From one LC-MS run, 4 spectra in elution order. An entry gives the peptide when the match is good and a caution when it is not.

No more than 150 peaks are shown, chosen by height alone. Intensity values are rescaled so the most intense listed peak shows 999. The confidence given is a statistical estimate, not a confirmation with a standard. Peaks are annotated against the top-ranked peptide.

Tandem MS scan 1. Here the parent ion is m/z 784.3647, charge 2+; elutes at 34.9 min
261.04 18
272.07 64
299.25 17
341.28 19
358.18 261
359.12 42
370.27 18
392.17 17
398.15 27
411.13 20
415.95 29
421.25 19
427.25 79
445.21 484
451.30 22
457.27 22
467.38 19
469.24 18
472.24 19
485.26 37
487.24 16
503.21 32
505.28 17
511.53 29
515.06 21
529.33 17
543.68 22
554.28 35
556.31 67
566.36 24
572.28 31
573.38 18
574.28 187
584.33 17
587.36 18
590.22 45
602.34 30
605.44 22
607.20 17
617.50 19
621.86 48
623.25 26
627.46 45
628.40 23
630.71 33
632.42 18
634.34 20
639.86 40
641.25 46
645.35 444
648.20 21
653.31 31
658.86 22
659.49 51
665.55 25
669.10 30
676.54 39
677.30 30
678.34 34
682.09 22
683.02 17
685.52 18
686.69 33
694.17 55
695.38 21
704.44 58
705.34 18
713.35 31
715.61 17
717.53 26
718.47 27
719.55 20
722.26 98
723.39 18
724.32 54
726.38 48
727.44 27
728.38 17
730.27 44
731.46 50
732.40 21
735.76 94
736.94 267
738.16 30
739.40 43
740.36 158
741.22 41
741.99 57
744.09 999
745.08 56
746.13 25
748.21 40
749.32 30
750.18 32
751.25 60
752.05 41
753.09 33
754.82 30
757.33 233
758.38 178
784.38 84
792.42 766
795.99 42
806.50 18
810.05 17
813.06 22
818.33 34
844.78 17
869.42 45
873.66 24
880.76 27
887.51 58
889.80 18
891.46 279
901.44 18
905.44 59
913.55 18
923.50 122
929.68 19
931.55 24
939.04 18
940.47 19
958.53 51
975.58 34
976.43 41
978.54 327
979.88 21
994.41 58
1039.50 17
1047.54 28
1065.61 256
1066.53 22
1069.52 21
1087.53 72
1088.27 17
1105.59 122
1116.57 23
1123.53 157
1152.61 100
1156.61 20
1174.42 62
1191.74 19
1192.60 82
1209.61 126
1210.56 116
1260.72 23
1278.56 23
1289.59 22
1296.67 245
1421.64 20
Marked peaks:
mz,ion
358.18,y4
445.21,y5 +S
574.28,y6 +E
645.35,y7 +A
792.42,y8 +F
891.46,y9 +V
978.54,y10 +S
1065.61,y11 +S
1152.61,y12 +S
1209.61,y13 +G
1296.67,y14 +S
272.07,b2 +K(+27.99)D
503.21,b5 +SGS
590.22,b6 +S
923.50,b9 +SVF
994.41,b10 +A
1123.53,b11 +E
1210.56,b12 +S
427.25,y5-H2O
556.31,y6-H2O
1047.54,y11-H2O
398.15,b4-H2O
485.26,b5-H2O
572.28,b6-H2O
905.44,b9-H2O
976.43,b10-H2O
1105.59,b11-H2O
1289.59,b13-H2O
1192.60,y13-NH3 or b12-H2O
1066.53,y11 13C
Best hit: K(+27.99)DSGSSSVFAESPGGK
Match probability: 50%
Alternatives: (+27.99)-KDSGSSSVFAESPGGK [40%]
Localization is not certain.
Neutral mass: 1566.715 Da

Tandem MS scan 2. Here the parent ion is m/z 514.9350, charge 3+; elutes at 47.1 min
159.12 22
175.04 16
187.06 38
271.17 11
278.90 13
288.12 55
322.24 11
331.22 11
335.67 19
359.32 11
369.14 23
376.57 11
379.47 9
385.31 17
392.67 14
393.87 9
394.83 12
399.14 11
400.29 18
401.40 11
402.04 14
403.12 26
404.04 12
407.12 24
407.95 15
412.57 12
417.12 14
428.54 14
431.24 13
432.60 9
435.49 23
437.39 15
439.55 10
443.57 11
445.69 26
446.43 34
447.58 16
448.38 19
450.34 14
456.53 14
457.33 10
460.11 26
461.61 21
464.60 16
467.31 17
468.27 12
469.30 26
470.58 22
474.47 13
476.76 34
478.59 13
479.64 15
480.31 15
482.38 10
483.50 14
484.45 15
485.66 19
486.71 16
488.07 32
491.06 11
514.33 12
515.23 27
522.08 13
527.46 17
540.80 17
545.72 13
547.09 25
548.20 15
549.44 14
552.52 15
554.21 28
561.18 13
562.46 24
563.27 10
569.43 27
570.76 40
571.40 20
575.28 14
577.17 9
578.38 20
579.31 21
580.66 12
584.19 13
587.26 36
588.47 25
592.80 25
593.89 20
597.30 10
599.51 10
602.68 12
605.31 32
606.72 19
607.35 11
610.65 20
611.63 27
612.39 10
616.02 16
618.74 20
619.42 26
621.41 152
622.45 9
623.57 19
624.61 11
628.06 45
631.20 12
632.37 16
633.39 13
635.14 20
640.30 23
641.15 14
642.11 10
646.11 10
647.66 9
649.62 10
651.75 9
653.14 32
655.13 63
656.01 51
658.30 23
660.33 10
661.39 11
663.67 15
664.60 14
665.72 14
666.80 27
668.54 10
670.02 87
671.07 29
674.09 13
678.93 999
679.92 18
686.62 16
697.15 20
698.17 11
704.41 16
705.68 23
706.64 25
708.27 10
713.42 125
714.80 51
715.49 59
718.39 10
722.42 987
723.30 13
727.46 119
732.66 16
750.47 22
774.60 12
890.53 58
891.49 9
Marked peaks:
mz,ion
288.12,y2 +IR
890.53,y7
445.69,y7²⁺
570.76,y9²⁺ +IH
621.41,y10²⁺ +T
678.93,y11²⁺ +D
722.42,y12²⁺ +S
187.06,b2 +VS
403.12,b4 +DT
653.14,b6 +IH
750.47,b7 +P
670.02,y11-H2O²⁺
713.42,y12-H2O²⁺
159.12,a2
891.49,y7 13C
Best hit: VSDTIHPN(+0.98)NYLIR
Match probability: 90%
Formula: C68H107N19O22
Taxon: Mus musculus
Neutral mass: 1541.783 Da

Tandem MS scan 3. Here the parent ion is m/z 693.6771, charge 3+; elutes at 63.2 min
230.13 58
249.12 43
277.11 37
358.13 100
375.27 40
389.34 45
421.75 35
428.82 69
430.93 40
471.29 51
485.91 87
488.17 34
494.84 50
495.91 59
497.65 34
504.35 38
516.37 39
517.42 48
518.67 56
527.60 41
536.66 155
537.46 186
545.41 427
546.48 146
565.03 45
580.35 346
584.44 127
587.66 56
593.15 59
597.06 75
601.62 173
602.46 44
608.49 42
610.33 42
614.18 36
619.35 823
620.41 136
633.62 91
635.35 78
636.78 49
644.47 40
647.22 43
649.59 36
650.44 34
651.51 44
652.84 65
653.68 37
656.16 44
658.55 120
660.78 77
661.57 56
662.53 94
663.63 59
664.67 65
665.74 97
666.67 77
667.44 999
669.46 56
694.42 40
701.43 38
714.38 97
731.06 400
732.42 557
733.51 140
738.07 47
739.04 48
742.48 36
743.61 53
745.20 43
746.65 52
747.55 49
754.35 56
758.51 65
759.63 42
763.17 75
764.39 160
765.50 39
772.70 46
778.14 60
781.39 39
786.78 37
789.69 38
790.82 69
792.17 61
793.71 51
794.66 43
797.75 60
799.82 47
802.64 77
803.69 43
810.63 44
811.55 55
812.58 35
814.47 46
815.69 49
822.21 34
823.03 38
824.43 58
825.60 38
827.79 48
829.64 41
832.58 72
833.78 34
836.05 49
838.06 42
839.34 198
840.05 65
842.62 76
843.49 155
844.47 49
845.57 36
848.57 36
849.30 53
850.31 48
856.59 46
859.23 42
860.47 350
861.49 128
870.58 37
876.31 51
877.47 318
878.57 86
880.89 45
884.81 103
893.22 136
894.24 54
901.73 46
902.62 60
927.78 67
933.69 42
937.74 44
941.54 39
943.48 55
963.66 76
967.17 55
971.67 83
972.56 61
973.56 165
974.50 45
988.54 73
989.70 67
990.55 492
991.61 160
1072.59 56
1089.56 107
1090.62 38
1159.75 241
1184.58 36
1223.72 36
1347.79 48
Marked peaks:
mz,ion
389.34,y3 +LEK
504.35,y4 +D
619.35,y5 +N(+0.98)
732.42,y6 +L
860.47,y7 +Q
988.54,y8 +Q
1089.56,y9 +T
545.41,y9²⁺
658.55,y11²⁺ +LI
635.35,b5
764.39,b6 +E
877.47,b7 +L
990.55,b8 +I
1347.79,b11 +TQQ
731.06,b12²⁺ +L
843.49,y7-NH3
485.91,y8-H2O²⁺
537.46,b9-H2O²⁺
601.62,b10-H2O²⁺ or y10²⁺
620.41,y5 13C
733.51,y6 13C
765.50,b6 13C
844.47,y7-NH3 13C
861.49,y7 13C
878.57,b7 13C
991.61,b8 13C
1090.62,y9 13C
Best hit: YLNDEELITQQLN(+0.98)DLEK
Match probability: 95%
Formula: C90H143N21O35
Neutral mass: 2078.009 Da

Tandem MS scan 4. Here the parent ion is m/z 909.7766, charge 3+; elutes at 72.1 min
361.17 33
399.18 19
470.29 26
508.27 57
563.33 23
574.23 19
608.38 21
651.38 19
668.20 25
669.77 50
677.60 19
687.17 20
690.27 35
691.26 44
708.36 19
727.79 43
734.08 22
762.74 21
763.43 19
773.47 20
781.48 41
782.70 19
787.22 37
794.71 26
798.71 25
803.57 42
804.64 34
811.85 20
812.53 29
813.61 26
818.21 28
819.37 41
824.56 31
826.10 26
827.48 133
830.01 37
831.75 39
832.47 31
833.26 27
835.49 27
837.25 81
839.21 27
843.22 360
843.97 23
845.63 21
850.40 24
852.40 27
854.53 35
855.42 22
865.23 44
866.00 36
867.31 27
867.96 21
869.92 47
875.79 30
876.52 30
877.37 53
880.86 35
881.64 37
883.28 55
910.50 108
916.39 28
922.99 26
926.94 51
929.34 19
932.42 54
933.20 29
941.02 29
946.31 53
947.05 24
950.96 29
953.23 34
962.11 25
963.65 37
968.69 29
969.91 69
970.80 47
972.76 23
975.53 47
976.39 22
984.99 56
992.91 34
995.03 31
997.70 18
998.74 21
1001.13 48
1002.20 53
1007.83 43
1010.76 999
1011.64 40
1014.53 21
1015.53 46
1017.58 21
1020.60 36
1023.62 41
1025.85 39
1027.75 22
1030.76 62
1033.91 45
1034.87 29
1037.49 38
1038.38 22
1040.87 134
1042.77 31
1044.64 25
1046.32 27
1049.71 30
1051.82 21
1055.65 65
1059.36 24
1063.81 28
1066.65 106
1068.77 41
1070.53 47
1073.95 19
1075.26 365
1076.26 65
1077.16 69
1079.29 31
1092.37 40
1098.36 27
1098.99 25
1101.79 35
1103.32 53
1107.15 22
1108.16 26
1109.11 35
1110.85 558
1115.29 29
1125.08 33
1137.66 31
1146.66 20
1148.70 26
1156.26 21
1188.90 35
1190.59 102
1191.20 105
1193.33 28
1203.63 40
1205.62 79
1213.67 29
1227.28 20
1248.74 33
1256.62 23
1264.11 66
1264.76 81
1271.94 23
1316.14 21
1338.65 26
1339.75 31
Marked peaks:
mz,ion
361.17,y3 +SVR
1338.65,y12
1010.76,y19²⁺
1075.26,y20²⁺ +E
1110.85,y21²⁺ +A
1190.59,y22²⁺ +C(+57.02)
843.22,y23³⁺ +F
508.27,b4
708.36,b6 +AE
1203.63,b11
837.25,y23-H2O³⁺
Best hit: SIFC(+57.02)AEPATLLADTPVNDGAWHSVR
Match probability: 99%
Formula: C120H183N33O38S
Neutral mass: 2726.308 Da

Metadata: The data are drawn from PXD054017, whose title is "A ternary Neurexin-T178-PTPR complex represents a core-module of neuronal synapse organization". Organisms in this study: Mus musculus and Rattus norvegicus. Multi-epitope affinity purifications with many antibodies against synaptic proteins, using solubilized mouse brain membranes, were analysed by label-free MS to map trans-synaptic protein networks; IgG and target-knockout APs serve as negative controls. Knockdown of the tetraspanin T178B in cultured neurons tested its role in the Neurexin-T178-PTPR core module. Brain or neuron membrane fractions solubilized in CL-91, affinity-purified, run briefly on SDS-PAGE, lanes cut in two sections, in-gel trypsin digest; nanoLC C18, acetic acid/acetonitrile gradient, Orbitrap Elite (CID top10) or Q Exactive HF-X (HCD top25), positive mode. Recorded for this sample: material: brain membrane fraction; treatment: affinity purification with anti-NRX1A; method: Orbitrap Elite, CID top10. Proteins were cut into peptides with trypsin. Precursor fragmentation: CID. Fragment tolerance: 0.5 m/z.